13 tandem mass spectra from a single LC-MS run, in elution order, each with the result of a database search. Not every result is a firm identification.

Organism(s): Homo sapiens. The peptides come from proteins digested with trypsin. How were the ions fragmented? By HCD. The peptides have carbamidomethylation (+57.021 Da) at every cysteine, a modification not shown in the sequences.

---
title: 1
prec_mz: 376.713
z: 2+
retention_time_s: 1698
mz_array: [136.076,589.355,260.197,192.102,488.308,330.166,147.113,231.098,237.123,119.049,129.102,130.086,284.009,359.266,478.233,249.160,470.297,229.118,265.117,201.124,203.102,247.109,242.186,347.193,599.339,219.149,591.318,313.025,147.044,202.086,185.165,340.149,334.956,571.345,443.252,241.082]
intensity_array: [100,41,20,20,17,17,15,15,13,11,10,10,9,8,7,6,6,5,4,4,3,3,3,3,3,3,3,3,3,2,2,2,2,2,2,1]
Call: YTEVLK
Reliability: 0.99
Alternative assignments: n/a
Share of listed intensity explained: 79%
Fragment matches:
m/z 136.076: immonium Y
m/z 589.355: y5
m/z 260.197: y2
m/z 488.308: y4
m/z 330.166: internal-TEV
m/z 147.113: y1
m/z 231.098: internal-TE
m/z 237.123: a2
m/z 129.102: y1-H2O
m/z 130.086: y1-NH3
m/z 359.266: y3
m/z 470.297: y4-H2O
m/z 229.118: internal-EV
m/z 265.117: b2
m/z 201.124: internal-EV-CO
m/z 203.102: internal-TE-CO
m/z 247.109: b2-H2O
m/z 242.186: y2-H2O
m/z 571.345: y5-H2O
m/z 443.252: internal-TEVL

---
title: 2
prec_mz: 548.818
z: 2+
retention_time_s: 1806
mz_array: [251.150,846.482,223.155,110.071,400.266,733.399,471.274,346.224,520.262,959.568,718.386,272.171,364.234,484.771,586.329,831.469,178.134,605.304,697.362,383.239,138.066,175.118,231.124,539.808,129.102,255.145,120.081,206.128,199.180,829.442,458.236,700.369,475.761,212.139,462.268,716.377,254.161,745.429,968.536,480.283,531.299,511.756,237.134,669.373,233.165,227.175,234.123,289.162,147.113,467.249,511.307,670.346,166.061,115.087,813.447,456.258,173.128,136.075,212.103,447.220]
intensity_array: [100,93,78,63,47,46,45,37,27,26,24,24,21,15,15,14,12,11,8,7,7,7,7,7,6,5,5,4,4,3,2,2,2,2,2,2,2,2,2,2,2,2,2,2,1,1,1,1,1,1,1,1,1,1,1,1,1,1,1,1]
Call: HLIFGEPRK
Reliability: 0.99
Alternative assignments: n/a
Share of listed intensity explained: 71%
Fragment matches:
m/z 251.150: b2
m/z 846.482: y7
m/z 223.155: a2
m/z 110.071: immonium H
m/z 400.266: y3
m/z 733.399: y6
m/z 346.224: b3-H2O
m/z 959.568: y8
m/z 364.234: b3
m/z 586.329: y5
m/z 697.362: b6
m/z 383.239: y3-NH3
m/z 539.808: parent-H2O 2+
m/z 129.102: y1-H2O
m/z 120.081: immonium F
m/z 199.180: internal-LI-CO
m/z 475.761: b8 2+
m/z 716.377: y6-NH3
m/z 254.161: internal-PR
m/z 480.283: y8 2+
m/z 669.373: a6
m/z 227.175: internal-LI
m/z 147.113: y1
m/z 467.249: b8-NH3 2+
m/z 511.307: b4
m/z 447.220: internal-IFGE

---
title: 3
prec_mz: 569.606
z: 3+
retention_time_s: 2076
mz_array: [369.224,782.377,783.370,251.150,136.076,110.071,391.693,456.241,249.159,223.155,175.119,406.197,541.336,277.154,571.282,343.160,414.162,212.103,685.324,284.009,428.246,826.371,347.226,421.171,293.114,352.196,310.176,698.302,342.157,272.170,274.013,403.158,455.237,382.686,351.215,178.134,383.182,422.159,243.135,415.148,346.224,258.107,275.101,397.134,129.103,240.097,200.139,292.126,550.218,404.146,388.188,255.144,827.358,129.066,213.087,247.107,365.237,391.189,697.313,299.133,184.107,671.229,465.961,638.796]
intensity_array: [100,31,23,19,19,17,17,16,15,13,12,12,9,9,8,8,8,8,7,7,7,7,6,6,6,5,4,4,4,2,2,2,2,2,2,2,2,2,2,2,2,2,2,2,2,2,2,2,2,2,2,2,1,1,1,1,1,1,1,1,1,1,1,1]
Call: YLEYQ(deam)QVPNSDPPR
Reliability: 0.65
Alternative assignments: YLEYQQ(deam)VPNSDPPR - 0.35
Too few site-determining ions to place the modification firmly.
Fragment matches for the first candidate:
m/z 369.224: y3
m/z 782.377: y7
m/z 136.076: immonium Y
m/z 391.693: y7 2+
m/z 249.159: a2
m/z 175.119: y1
m/z 406.197: b3
m/z 277.154: b2
m/z 571.282: y5
m/z 414.162: internal-PNSD
m/z 212.103: internal-PN
m/z 685.324: y6
m/z 421.171: internal-YQ(deam)Q
m/z 293.114: internal-EY
m/z 352.196: y3-NH3
m/z 698.302: b5
m/z 272.170: y2
m/z 382.686: y7-H2O 2+
m/z 351.215: y3-H2O
m/z 383.182: y7-NH3 2+
m/z 243.135: internal-LE
m/z 258.107: internal-Q(deam)Q
m/z 275.101: internal-EY-H2O
m/z 388.188: b3-H2O
m/z 255.144: y2-NH3
m/z 213.087: internal-DP
m/z 299.133: internal-PNS
m/z 184.107: internal-PN-CO

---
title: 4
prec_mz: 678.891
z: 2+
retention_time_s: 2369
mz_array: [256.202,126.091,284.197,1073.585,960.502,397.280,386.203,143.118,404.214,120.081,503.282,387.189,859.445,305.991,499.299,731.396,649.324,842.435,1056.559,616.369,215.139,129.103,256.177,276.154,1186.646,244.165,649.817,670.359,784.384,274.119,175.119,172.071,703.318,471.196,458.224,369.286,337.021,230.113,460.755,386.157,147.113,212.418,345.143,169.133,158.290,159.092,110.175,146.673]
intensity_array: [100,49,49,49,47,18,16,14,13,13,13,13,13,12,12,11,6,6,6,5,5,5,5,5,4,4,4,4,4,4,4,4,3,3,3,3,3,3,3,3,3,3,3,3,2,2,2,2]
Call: (ac)-KLITQDLVQEK
Reliability: 0.50
Alternative assignments: K(ac)LITQDLVQEK - 0.30; (ac)-KLLTQDLVQEK - 0.20
Fragment matches for the first candidate:
m/z 256.202: a2
m/z 284.197: b2
m/z 1073.585: y9
m/z 960.502: y8
m/z 397.280: b3
m/z 386.203: y3-H2O
m/z 143.118: a1
m/z 404.214: y3
m/z 503.282: y4
m/z 387.189: y3-NH3
m/z 859.445: y7
m/z 731.396: y6
m/z 842.435: y7-NH3
m/z 1056.559: y9-NH3
m/z 616.369: y5
m/z 215.139: internal-IT
m/z 129.103: y1-H2O
m/z 276.154: y2
m/z 1186.646: y10
m/z 458.224: internal-ITQD
m/z 369.286: a3
m/z 230.113: internal-TQ
m/z 147.113: y1
m/z 345.143: internal-TQD

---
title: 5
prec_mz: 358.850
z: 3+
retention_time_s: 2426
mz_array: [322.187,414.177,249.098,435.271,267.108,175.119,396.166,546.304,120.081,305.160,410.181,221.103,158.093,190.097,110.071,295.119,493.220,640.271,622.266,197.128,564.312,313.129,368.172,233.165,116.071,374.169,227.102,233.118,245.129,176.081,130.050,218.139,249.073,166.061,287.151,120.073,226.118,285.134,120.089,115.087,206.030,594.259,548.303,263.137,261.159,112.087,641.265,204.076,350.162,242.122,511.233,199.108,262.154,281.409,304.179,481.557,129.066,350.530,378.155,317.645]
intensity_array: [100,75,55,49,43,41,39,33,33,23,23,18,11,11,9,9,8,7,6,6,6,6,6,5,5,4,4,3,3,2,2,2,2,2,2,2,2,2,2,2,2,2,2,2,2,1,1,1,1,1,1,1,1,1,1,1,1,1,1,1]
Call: EHFPEIFR
Reliability: 0.99
Alternative assignments: n/a
Share of listed intensity explained: 83%
Fragment matches:
m/z 322.187: y2
m/z 414.177: b3
m/z 249.098: b2-H2O
m/z 435.271: y3
m/z 267.108: b2
m/z 175.119: y1
m/z 396.166: b3-H2O
m/z 546.304: y4-H2O
m/z 120.081: immonium F
m/z 305.160: y2-NH3
m/z 158.093: y1-NH3
m/z 110.071: immonium H
m/z 493.220: b4-H2O
m/z 640.271: b5
m/z 622.266: b5-H2O
m/z 564.312: y4
m/z 368.172: b6-H2O 2+
m/z 233.165: internal-IF-CO
m/z 374.169: internal-FPE
m/z 227.102: internal-PE
m/z 245.129: internal-FP
m/z 218.139: y3 2+
m/z 285.134: internal-HF
m/z 261.159: internal-IF
m/z 112.087: immonium R-NH3
m/z 511.233: b4
m/z 199.108: internal-PE-CO
m/z 304.179: y2-H2O

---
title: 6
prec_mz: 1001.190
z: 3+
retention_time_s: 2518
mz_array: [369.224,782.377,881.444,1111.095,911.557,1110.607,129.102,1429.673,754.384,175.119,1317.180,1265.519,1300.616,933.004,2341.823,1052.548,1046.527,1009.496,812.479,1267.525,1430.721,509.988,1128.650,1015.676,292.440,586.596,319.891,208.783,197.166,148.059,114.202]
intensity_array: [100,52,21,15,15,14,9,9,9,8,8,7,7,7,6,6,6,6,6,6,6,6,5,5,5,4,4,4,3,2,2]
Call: KLITQDLVQEKYLEYQQVPNSDPPR
Reliability: 0.90
Alternative assignments: n/a
Share of listed intensity explained: 71%
Fragment matches:
m/z 369.224: y3
m/z 782.377: y7
m/z 881.444: y8
m/z 911.557: b8
m/z 1110.607: b18 2+
m/z 1429.673: y12
m/z 175.119: y1
m/z 1317.180: b22 2+
m/z 1300.616: y11
m/z 933.004: b15 2+
m/z 1052.548: b17-NH3 2+
m/z 1009.496: y9
m/z 812.479: b7

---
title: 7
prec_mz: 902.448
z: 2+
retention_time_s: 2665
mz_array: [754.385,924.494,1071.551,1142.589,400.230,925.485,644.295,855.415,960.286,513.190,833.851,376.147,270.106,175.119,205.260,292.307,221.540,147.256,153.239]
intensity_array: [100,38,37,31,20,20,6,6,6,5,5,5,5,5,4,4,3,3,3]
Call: DTASSSLAFGIPQEPQR
Reliability: 0.90
Alternative assignments: n/a
Share of listed intensity explained: 79%
Fragment matches:
m/z 754.385: y6
m/z 924.494: y8
m/z 1071.551: y9
m/z 1142.589: y10
m/z 400.230: y3
m/z 644.295: b7-H2O
m/z 270.106: b3-H2O
m/z 175.119: y1

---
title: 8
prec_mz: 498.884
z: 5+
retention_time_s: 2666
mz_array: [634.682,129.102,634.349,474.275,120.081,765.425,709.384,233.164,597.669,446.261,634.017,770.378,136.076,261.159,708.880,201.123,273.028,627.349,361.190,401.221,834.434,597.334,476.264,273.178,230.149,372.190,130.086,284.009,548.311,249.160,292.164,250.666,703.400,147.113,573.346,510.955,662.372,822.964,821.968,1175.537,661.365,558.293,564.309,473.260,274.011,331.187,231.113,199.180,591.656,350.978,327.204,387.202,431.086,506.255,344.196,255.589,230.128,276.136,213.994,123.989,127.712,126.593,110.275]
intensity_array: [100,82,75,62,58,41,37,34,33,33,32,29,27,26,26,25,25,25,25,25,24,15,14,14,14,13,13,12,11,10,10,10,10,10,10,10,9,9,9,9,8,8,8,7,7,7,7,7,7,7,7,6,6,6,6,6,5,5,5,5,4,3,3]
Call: TKMLVQFLLYKYKMKEPTTK
Reliability: 0.99
Alternative assignments: n/a
Share of listed intensity explained: 45%
Fragment matches:
m/z 129.102: y1-H2O
m/z 474.275: b4
m/z 120.081: immonium F
m/z 765.425: y12 2+
m/z 709.384: y11 2+ isotope
m/z 446.261: y4
m/z 136.076: immonium Y
m/z 708.880: y11 2+
m/z 627.349: y10 2+
m/z 361.190: b3
m/z 834.434: y7
m/z 597.334: y14 3+
m/z 230.149: b2
m/z 130.086: y1-NH3
m/z 548.311: y13 3+
m/z 703.400: y6
m/z 147.113: y1
m/z 573.346: b5
m/z 821.968: y13 2+
m/z 473.260: y8-NH3 2+

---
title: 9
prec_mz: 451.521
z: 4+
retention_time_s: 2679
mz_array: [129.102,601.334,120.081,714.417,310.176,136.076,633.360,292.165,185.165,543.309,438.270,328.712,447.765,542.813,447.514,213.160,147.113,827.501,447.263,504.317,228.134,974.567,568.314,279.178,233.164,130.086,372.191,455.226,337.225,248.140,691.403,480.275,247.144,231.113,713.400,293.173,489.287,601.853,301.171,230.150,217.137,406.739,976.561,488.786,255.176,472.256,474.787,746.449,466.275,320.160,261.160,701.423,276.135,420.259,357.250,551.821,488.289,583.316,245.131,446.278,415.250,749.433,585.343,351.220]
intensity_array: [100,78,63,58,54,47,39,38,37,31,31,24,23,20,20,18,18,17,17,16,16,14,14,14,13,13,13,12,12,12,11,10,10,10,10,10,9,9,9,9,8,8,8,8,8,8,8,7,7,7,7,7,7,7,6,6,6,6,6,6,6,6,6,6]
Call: KTKMLVQFLLYKYK
Reliability: 0.99
Alternative assignments: n/a
Share of listed intensity explained: 78%
Fragment matches:
m/z 129.102: y1-H2O
m/z 601.334: y4
m/z 120.081: immonium F
m/z 714.417: y5
m/z 310.176: y2
m/z 136.076: immonium Y
m/z 292.165: y2-H2O
m/z 185.165: internal-LV-CO
m/z 543.309: y8-NH3 2+
m/z 438.270: y3
m/z 447.765: parent-NH3 4+ 2nd isotope
m/z 447.514: parent-NH3 4+ isotope
m/z 213.160: internal-LV
m/z 147.113: y1
m/z 827.501: y6
m/z 447.263: parent-NH3 4+
m/z 228.134: internal-VQ
m/z 974.567: y7
m/z 568.314: internal-LYKY
m/z 233.164: internal-FL-CO
m/z 130.086: y1-NH3
m/z 455.226: internal-YKY
m/z 248.140: internal-QF-CO
m/z 480.275: b8-NH3 2+
m/z 293.173: b5-NH3 2+
m/z 489.287: b4
m/z 301.171: y4 2+
m/z 230.150: b2
m/z 217.137: internal-ML-CO
m/z 406.739: b7-NH3 2+
m/z 976.561: b8
m/z 488.786: b8 2+
m/z 472.256: b4-NH3
m/z 261.160: internal-FL
m/z 276.135: internal-QF
m/z 420.259: y3-H2O
m/z 551.821: y8 2+
m/z 488.289: internal-LVQF
m/z 245.131: internal-ML
m/z 415.250: b7 2+
m/z 585.343: b5-NH3
m/z 351.220: b6 2+

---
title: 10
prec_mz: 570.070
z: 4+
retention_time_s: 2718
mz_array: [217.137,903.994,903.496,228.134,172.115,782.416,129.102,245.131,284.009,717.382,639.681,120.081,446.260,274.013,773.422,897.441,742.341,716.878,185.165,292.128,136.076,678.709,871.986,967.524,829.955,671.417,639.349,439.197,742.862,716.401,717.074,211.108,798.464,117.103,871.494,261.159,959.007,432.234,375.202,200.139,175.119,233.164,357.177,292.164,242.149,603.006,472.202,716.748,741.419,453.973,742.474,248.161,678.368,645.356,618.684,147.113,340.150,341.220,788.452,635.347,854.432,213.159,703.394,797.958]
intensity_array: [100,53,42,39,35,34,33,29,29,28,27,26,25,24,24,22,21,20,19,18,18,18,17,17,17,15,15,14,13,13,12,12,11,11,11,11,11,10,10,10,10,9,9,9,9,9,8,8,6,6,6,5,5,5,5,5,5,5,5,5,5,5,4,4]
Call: MLVQFLLYKYKM(ox)KEPTTK
Reliability: 0.90
Alternative assignments: n/a
Share of listed intensity explained: 48%
Fragment matches:
m/z 217.137: a2
m/z 903.994: y14 2+ isotope
m/z 903.496: y14 2+
m/z 129.102: y1-H2O
m/z 245.131: b2
m/z 717.382: y11 2+ isotope
m/z 120.081: immonium F
m/z 446.260: y4
m/z 773.422: y12 2+
m/z 716.878: y11 2+
m/z 136.076: immonium Y
m/z 967.524: y15 2+
m/z 829.955: y13 2+
m/z 439.197: internal-YKM(ox)
m/z 871.494: y14-CH4SO 2+
m/z 959.007: y15-NH3 2+
m/z 375.202: internal-VQF
m/z 741.419: y12-CH4SO 2+
m/z 248.161: y2
m/z 645.356: y15 3+
m/z 147.113: y1
m/z 341.220: internal-LVQ
m/z 635.347: y10 2+
m/z 703.394: y6
m/z 797.958: y13-CH4SO 2+

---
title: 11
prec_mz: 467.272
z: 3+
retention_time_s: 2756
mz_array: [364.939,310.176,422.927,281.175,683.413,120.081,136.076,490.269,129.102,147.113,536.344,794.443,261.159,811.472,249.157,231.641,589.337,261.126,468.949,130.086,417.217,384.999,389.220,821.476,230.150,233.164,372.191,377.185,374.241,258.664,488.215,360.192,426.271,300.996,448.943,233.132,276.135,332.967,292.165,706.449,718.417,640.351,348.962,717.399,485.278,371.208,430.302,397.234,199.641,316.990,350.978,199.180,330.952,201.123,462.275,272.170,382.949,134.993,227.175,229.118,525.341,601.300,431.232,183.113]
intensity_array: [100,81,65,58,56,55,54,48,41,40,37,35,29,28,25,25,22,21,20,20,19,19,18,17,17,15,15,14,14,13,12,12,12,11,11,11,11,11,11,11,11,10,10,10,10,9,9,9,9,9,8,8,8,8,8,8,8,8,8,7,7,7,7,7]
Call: TKM(ox)LVQFLLYK
Reliability: 0.99
Alternative assignments: n/a
Share of listed intensity explained: 47%
Fragment matches:
m/z 310.176: y2
m/z 683.413: y5
m/z 120.081: immonium F
m/z 136.076: immonium Y
m/z 490.269: b4
m/z 129.102: y1-H2O
m/z 147.113: y1
m/z 536.344: y4
m/z 794.443: y6-NH3
m/z 811.472: y6
m/z 589.337: b5
m/z 130.086: y1-NH3
m/z 389.220: internal-KM(ox)L
m/z 230.150: b2
m/z 377.185: b3
m/z 374.241: internal-FLL
m/z 426.271: b4-CH4SO
m/z 292.165: y2-H2O
m/z 717.399: b6
m/z 462.275: a4
m/z 525.341: b5-CH4SO

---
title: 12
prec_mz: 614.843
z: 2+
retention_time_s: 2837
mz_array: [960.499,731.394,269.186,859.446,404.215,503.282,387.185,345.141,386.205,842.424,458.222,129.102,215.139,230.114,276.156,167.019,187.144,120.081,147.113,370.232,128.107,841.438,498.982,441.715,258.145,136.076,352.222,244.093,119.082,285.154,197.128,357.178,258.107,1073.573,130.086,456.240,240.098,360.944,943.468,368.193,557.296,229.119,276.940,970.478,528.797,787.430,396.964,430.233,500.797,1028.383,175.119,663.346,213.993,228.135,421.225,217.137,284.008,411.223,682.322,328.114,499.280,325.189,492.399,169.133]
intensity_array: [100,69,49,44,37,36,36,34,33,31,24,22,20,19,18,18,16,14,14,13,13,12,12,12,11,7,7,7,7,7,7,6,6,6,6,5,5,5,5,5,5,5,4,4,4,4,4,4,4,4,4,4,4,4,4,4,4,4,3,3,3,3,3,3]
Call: (ac)-LITQDLVQEK
Reliability: 0.70
Alternative assignments: (ac)-LLTQDLVQEK - 0.25
The I/L forms fit the peaks equally well.
Fragment matches for the first candidate:
m/z 960.499: y8
m/z 731.394: y6
m/z 269.186: b2
m/z 859.446: y7
m/z 404.215: y3
m/z 503.282: y4
m/z 387.185: y3-NH3
m/z 345.141: internal-TQD
m/z 386.205: y3-H2O
m/z 842.424: y7-NH3
m/z 458.222: internal-ITQD
m/z 129.102: y1-H2O
m/z 215.139: internal-IT
m/z 230.114: internal-TQ
m/z 276.156: y2
m/z 187.144: internal-IT-CO
m/z 147.113: y1
m/z 370.232: b3
m/z 128.107: a1
m/z 841.438: y7-H2O
m/z 258.145: y2-H2O
m/z 352.222: b3-H2O
m/z 244.093: internal-QD
m/z 197.128: internal-IT-H2O
m/z 357.178: internal-QDL
m/z 258.107: internal-QE
m/z 1073.573: y9
m/z 130.086: y1-NH3
m/z 240.098: internal-QE-H2O
m/z 943.468: y8-NH3
m/z 229.119: internal-DL
m/z 430.233: y7 2+
m/z 228.135: internal-VQ
m/z 421.225: y7-H2O 2+

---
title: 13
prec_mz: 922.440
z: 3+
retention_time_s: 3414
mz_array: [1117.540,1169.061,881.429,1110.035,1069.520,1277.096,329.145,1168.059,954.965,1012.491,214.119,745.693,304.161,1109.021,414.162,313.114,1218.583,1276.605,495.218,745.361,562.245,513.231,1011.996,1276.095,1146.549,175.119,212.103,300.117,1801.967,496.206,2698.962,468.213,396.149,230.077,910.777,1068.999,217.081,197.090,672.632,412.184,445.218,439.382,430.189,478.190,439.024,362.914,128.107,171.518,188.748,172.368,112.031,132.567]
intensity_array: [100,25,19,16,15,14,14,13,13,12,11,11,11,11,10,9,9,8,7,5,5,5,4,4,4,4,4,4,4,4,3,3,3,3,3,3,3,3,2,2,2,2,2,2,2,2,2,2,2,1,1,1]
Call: VNDTTPNNFPLLYEEALRDEEER with an M+1 precursor
Reliability: 0.90
Alternative assignments: n/a
Share of listed intensity explained: 66%
Fragment matches:
m/z 1117.540: y18 2+
m/z 881.429: y14 2+
m/z 1277.096: y21 2+ 2nd isotope
m/z 329.145: b3
m/z 1168.059: y19 2+
m/z 954.965: y15 2+
m/z 1012.491: y16 2+ isotope
m/z 214.119: b2
m/z 304.161: y2
m/z 1109.021: y18-NH3 2+
m/z 1218.583: y20 2+
m/z 1276.605: y21 2+ isotope
m/z 562.245: y4
m/z 513.231: b5-H2O
m/z 1011.996: y16 2+
m/z 1276.095: y21 2+
m/z 1146.549: y9
m/z 175.119: y1
m/z 212.103: internal-PN
m/z 230.077: internal-ND
m/z 1068.999: y17 2+
m/z 217.081: internal-DT
m/z 197.090: b2-NH3
m/z 412.184: b4-H2O
m/z 430.189: b4